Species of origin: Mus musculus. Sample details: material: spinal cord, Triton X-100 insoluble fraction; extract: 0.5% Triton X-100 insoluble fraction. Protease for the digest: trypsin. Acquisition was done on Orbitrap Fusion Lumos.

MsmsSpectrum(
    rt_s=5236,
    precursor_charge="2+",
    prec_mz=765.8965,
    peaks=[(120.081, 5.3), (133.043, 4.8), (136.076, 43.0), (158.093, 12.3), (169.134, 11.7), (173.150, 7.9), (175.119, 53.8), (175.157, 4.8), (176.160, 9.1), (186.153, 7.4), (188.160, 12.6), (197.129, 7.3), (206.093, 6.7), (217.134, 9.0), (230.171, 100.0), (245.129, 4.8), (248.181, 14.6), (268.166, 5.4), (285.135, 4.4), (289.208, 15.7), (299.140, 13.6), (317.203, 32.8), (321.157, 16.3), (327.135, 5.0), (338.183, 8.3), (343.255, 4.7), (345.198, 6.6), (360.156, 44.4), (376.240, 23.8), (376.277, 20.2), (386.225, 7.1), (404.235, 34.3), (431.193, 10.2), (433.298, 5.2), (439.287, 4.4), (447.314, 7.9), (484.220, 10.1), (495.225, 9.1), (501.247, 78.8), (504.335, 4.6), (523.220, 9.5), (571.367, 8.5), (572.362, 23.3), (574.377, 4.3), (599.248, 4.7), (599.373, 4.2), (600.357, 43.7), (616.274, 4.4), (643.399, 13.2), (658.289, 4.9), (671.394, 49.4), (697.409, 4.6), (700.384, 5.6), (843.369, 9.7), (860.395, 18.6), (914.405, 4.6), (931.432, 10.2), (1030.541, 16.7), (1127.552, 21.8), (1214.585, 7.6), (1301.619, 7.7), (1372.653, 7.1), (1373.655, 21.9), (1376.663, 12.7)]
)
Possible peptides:
1. [TMT6plex]-SSPVAPFDYYR: 99%
Mass error: +4.4 ppm; Cleavages seen: 8 of 10; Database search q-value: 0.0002; Order taken from the database: P3-V4, P6-F7
Assignments: [(120.08, "imm(F)"), (136.08, "imm(Y)"), (158.09, "y1-NH3"), (169.13, "internal PV-CO"), (175.12, "y1"), (197.13, "internal PV"), (217.13, "internal PF-CO"), (230.17, "cleaved tag"), (245.13, "internal PF"), (268.17, "internal PVA"), (289.21, "a1"), (299.14, "internal YY-CO"), (317.20, "b1"), (321.16, "y2-NH3"), (327.14, "internal YY"), (338.18, "y2"), (360.16, "internal PFD"), (376.24, "a2"), (386.23, "b2-H2O"), (404.24, "b2"), (431.19, "internal APFD"), (484.22, "y3-NH3"), (501.25, "y3"), (523.22, "internal PFDY"), (572.36, "a4"), (599.25, "y4-NH3"), (600.36, "b4"), (616.27, "y4"), (643.40, "a5"), (671.39, "b5"), (843.37, "y6-NH3"), (860.40, "y6"), (914.41, "y7-NH3"), (931.43, "y7"), (1030.54, "b8"), (1127.55, "y9"), (1214.59, "y10")]